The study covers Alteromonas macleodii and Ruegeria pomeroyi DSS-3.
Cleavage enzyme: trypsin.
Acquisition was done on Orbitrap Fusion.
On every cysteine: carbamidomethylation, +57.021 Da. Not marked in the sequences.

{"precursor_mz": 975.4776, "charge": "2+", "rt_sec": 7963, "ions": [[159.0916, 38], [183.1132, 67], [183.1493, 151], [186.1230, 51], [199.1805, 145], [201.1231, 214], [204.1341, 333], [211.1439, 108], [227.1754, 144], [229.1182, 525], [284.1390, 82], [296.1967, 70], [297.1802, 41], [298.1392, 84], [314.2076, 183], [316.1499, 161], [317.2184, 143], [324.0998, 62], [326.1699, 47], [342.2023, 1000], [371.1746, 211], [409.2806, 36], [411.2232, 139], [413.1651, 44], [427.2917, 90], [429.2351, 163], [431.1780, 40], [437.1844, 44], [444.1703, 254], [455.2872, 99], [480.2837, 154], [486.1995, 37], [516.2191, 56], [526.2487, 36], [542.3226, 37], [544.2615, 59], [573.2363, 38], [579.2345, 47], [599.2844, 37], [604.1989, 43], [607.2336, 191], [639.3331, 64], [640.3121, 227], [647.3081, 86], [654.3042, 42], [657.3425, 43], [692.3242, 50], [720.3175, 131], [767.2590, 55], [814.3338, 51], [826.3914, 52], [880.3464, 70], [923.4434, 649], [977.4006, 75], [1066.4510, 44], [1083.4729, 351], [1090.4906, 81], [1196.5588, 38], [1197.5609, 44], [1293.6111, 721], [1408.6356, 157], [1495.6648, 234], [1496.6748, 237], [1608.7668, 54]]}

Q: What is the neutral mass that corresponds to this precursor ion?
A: It is 1948.941 Da, since (m/z − 1.00728) × 2 gives that value.

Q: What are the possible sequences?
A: LDILSDPICPWCYIGK
Estimated confidence: confident, 99%

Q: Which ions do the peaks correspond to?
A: [(159.0916, "imm(W)"), (183.1493, "int. PI-CO"), (186.1230, "y2-H2O+"), (199.1805, "int. IL-CO"), (201.1231, "a2+"), (204.1341, "y2+"), (211.1439, "int. PI"), (227.1754, "int. IL"), (229.1182, "b2+"), (284.1390, "int. PW"), (298.1392, "int. LSD-H2O"), (314.2076, "a3+"), (316.1499, "int. LSD"), (317.2184, "y3+"), (324.0998, "int. CY"), (326.1699, "int. DPI"), (342.2023, "b3+"), (371.1746, "int. PIC"), (427.2917, "a4+"), (429.2351, "int. DILS"), (437.1844, "int. CYI"), (444.1703, "int. CPW"), (455.2872, "b4+"), (480.2837, "y4+"), (486.1995, "int. DPIC"), (542.3226, "b5+"), (604.1989, "int. CPWC"), (607.2336, "int. PWCY"), (639.3331, "b6-H2O+"), (640.3121, "y5+"), (647.3081, "y10++"), (654.3042, "int. PICPW"), (657.3425, "b6+"), (720.3175, "int. PWCYI"), (814.3338, "int. PICPWC"), (826.3914, "y6+"), (923.4434, "y7+"), (1066.4510, "y8-NH3+"), (1083.4729, "y8+"), (1196.5588, "y9+"), (1197.5609, "y9+ iso1"), (1293.6111, "y10+"), (1408.6356, "y11+"), (1495.6648, "y12+"), (1496.6748, "y12+ iso1"), (1608.7668, "y13+")]

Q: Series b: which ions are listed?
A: b2, b3, b4, b5 and b6.

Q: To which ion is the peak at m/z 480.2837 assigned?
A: m/z 480.2837 is y4+: the last 4 residues (YIGK), charge 1+.

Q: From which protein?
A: DSBA-like thioredoxin family protein (SPO2070, Q5LRQ5, Ruegeria pomeroyi), residues 7 to 22.